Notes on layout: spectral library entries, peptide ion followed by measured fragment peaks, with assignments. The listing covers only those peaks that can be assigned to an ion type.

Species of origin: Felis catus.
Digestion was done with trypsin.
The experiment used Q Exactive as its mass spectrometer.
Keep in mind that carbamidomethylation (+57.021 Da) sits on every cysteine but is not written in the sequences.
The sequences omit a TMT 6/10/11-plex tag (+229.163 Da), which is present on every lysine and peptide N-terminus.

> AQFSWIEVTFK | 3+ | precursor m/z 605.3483
[1091.574,177] b7+
[962.531,162] b6+
[852.504,207] y5+
[849.446,647] b5+
[834.492,93] y5-H2O+
[831.434,159] b5-H2O+
[821.450,287] a5+
[723.461,275] y4+
[663.366,896] b4+
[645.356,367] b4-H2O+
[635.372,130] a4+
[624.392,757] y3+
[576.335,370] b3+
[548.339,122] a3+
[523.345,739] y2+
[429.267,372] b2+
[376.276,906] y1+
[301.207,104] b1+
[273.213,69] a1+
[243.134,135] internal IE
[230.170,516] intact tag
[229.119,37] internal EV
[215.138,67] internal IE-CO
[211.108,41] internal EV-H2O
[201.124,161] internal VT
[183.113,129] internal VT-H2O
[173.129,44] internal VT-CO
[159.092,999] immonium W
[120.081,783] immonium F
[102.056,93] immonium E
Confidence in the match: 0.99

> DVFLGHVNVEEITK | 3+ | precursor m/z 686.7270
[1061.606,90] y7+
[947.555,41] y6+
[898.496,47] b6+
[848.496,113] y5+
[761.441,473] b5+
[734.881,26] b11++
[719.452,105] y4+
[704.423,111] b4+
[681.050,23] p-NH3+++
[605.847,45] b9++
[591.333,143] b3+
[590.408,82] y3+
[556.310,204] b8++
[499.289,105] b7++
[477.325,174] y2+
[449.754,362] b6++
[444.266,89] b2+
[376.276,347] y1+
[345.197,53] b1+
[317.203,23] a1+
[230.170,499] intact tag
[214.119,43] internal VN
[120.081,167] immonium F
[110.072,999] immonium H
[102.056,52] immonium E
Confidence in the match: 0.99